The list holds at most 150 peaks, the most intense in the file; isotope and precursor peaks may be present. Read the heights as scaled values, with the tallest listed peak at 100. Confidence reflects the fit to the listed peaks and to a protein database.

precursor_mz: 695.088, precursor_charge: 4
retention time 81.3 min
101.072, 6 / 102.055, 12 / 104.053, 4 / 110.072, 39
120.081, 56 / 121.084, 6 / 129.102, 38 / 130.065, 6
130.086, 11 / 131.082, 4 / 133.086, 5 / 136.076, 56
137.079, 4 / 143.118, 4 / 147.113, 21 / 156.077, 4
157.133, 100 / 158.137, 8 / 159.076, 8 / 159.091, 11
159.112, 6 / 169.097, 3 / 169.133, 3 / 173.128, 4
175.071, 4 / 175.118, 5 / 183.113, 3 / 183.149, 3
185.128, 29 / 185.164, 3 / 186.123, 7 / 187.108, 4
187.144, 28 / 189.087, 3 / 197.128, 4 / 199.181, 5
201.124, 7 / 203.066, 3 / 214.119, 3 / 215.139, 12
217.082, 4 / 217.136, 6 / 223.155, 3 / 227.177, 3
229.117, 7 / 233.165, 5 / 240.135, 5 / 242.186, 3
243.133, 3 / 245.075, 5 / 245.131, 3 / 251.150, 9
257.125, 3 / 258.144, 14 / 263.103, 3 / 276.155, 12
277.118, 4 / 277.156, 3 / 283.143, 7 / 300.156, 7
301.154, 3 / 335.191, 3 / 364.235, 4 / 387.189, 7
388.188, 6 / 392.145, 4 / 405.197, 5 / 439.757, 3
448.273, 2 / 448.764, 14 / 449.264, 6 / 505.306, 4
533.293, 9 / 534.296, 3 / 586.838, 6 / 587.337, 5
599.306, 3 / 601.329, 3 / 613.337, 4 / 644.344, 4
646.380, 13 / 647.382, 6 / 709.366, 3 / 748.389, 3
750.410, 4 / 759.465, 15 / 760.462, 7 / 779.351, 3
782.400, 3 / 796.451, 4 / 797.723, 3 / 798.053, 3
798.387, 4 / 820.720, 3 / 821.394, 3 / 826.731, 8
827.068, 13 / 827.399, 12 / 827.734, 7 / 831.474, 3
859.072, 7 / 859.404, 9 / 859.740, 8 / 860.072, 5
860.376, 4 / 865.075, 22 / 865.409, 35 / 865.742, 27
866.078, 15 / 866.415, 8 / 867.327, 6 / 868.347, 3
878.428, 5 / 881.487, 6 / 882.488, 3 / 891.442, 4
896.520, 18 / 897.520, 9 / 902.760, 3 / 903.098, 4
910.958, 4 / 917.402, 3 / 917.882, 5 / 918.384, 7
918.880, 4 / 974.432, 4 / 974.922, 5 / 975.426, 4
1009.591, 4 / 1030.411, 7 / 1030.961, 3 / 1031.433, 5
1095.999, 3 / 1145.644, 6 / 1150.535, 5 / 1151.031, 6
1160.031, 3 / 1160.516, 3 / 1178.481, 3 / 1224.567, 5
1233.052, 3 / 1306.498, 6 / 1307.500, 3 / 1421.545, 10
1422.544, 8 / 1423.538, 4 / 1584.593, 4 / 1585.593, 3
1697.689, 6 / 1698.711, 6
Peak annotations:
147.11  y1 +K
276.16  y2 +E
405.20  y3 +E
533.29  y4 +K
646.38  y5 +L
759.47  y6 +L
896.52  y7 +H
448.76  y7^2+
505.31  y8^2+ +L
586.84  y9^2+ +Y
644.34  y10^2+ +D
782.40  y12^2+ +FE
797.72  y18^3+
826.73  y19^3+ +S
865.08  y20^3+ +D
902.76  y21^3+ +L
185.13  b2 +AL
300.16  b3 +D
387.19  b4 +S
129.10  y1-18
130.09  y1-17
258.14  y2-18
439.76  y7-18^2+
157.13  a2
175.07  internal SS
199.18  internal LL-28
201.12  internal LD-28
203.07  internal DS
217.08  internal ED-28
223.16  internal LH-28
227.18  internal LL
229.12  internal LD
242.19  internal LK
245.08  internal ED
251.15  internal LH
277.12  internal FE
277.16  internal YL
364.24  internal LHL
392.15  internal FED
102.06  imm. E
110.07  imm. H
120.08  imm. F
136.08  imm. Y
121.08  imm. F isotope
137.08  imm. Y isotope
158.14  a2 isotope
449.26  y7^2+ isotope
534.30  y4 isotope
587.34  y9^2+ isotope
647.38  y5 isotope
760.46  y6 isotope
798.05  y18^3+ isotope
798.39  y18^3+ 2nd isotope
827.07  y19^3+ isotope
827.40  y19^3+ 2nd isotope
827.73  y19^3+ 3rd isotope
865.41  y20^3+ isotope
865.74  y20^3+ 2nd isotope
866.08  y20^3+ 3rd isotope
897.52  y7 isotope
903.10  y21^3+ isotope
Candidate peptides:
1. ALDSSYREEYFEDYLHLLKEEK - 99%
Chemical formula: C126H185N29O42; Calculated monoisotopic mass: 2776.3232 Da; Bond coverage: 15 of 21; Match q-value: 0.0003; Source protein: Factor interacting with poly(A) polymerase 1 (Fip1, Q9VN31); Order not fixed by the main ion series: S5-Y10, F11-E12

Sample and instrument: The sample under study is from Drosophila melanogaster. Digestion: trypsin. Spectra were recorded on Q Exactive using HCD fragmentation.